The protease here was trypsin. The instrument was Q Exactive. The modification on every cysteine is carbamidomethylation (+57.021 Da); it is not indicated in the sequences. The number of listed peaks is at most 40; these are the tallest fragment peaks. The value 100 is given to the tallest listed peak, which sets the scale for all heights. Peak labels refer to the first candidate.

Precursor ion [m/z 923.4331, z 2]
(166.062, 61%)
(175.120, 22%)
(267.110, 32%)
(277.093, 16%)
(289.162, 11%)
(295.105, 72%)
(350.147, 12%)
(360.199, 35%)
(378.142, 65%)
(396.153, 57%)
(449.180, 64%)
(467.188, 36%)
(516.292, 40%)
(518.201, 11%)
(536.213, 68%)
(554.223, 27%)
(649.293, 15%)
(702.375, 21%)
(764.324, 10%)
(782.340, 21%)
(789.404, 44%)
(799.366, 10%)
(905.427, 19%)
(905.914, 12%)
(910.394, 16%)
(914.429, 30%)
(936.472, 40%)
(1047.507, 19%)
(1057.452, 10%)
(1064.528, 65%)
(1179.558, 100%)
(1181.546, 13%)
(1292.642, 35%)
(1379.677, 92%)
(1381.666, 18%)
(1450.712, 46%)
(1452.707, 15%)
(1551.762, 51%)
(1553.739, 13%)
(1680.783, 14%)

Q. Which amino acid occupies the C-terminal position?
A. That is arginine (R).

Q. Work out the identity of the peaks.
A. 175.120 = y1+ +R | 289.162 = y2+ +N | 360.199 = y3+ +A | 516.292 = y5+ +GV | 702.375 = y6+ +W | 789.404 = y7+ +S | 936.472 = y8+ +F | 1064.528 = y9+ +Q | 1179.558 = y10+ +D | 1292.642 = y11+ +I | 1379.677 = y12+ +S | 1450.712 = y13+ +A | 1551.762 = y14+ +T | 166.062 = b1+ +(+27.99)-H | 295.105 = b2+ +E | 396.153 = b3+ +T | 467.188 = b4+ +A | 554.223 = b5+ +S | 782.340 = b7+ +ID | 910.394 = b8+ +Q | 1047.507 = y9-NH3+ | 277.093 = b2-H2O+ | 378.142 = b3-H2O+ | 449.180 = b4-H2O+ | 536.213 = b5-H2O+ | 649.293 = b6-H2O+ | 764.324 = b7-H2O+ | 267.110 = a2+ | 914.429 = precursor-H2O++

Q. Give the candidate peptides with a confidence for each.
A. (+27.99)-HETASIDQFSWGVANR - high

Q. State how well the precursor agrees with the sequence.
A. We calculate m/z 923.4294, so the error is +4.0 ppm.

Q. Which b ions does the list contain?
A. b1, b2, b3, b4, b5, b7 and b8.

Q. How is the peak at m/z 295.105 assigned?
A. The peak at m/z 295.105 is the ion b2+, which here means the first 2 residues (HE), charge 1+.